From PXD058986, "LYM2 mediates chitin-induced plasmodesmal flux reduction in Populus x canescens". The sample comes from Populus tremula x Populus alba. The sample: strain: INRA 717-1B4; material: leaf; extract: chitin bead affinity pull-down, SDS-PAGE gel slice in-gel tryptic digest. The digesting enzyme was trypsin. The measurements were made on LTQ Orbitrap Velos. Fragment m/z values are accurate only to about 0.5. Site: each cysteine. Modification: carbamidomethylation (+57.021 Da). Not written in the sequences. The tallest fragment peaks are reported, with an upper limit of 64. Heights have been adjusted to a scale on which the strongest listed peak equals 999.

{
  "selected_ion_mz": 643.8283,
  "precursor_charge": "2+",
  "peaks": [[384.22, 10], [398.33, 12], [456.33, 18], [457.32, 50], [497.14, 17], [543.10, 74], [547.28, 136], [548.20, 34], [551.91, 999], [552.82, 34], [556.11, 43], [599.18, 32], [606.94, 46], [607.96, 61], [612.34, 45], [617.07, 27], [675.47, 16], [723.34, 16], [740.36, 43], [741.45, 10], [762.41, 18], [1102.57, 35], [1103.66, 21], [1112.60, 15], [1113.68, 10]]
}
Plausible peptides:
1. ALPDQSQPFQR (very high, 99%)
Molecular formula: C56H87N17O18
Calculated monoisotopic mass: 1285.6415 Da
Precursor mass error: +0.4 ppm
Intensity explained: 75%
Bond coverage: 4 of 10
Observed mass: 1285.642 Da
Order taken from the database: A1-L2, P3-S6, P8-Q10
Peak assignments: [(547.28, "y4"), (548.20, "y4 isotope"), (551.91, "y9++"), (612.34, "b6"), (723.34, "b7-NH3"), (740.36, "b7"), (741.45, "b7 isotope"), (1102.57, "y9"), (1103.66, "y9 isotope"), (1112.60, "b10"), (1113.68, "b10 isotope")]